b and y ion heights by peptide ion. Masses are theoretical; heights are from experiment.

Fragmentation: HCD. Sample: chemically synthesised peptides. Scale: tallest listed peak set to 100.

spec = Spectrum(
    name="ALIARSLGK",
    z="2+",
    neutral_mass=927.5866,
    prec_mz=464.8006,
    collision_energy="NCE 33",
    mass_to_charge=np.array([147.113, 185.128, 204.134, 298.213, 316.198, 317.218, 372.740, 404.250, 429.282, 525.351, 560.352, 612.383, 631.389, 725.467, 744.473, 782.488, 857.557]),
    height=np.array([12, 24, 14, 3, 2, 2, 30, 3, 20, 2, 7, 6, 63, 9, 100, 12, 7]),
    ion=["y1", "b2", "y2", "b3", "y6^2", "y3", "y7^2", "y4", "y8^2", "b5", "y5", "b6", "y6", "b7", "y7", "b8", "y8"]
)

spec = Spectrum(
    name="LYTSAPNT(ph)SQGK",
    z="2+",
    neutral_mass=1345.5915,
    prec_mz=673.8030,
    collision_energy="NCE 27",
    mass_to_charge=np.array([147.113, 204.134, 277.155, 378.202, 406.171, 419.225, 441.689, 535.729, 811.335, 882.372, 969.404, 1070.451, 1233.515]),
    height=np.array([5, 6, 41, 14, 12, 6, 8, 17, 100, 27, 43, 67, 5]),
    ion=["y1", "y2", "b2", "b3", "y7^2", "y4", "y8^2", "y10^2", "y7", "y8", "y9", "y10", "y11"]
)

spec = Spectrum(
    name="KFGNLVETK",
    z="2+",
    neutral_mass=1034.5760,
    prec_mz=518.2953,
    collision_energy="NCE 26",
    mass_to_charge=np.array([147.113, 248.160, 276.171, 377.203, 445.243, 454.248, 476.271, 560.319, 589.356, 659.388, 703.398, 760.420, 788.430, 889.478, 907.488]),
    height=np.array([15, 68, 10, 11, 2, 2, 9, 5, 4, 9, 4, 63, 43, 14, 100]),
    ion=["y1", "y2", "b2", "y3", "b8^2", "y8^2", "y4", "b5", "y5", "b6", "y6", "y7", "b7", "b8", "y8"]
)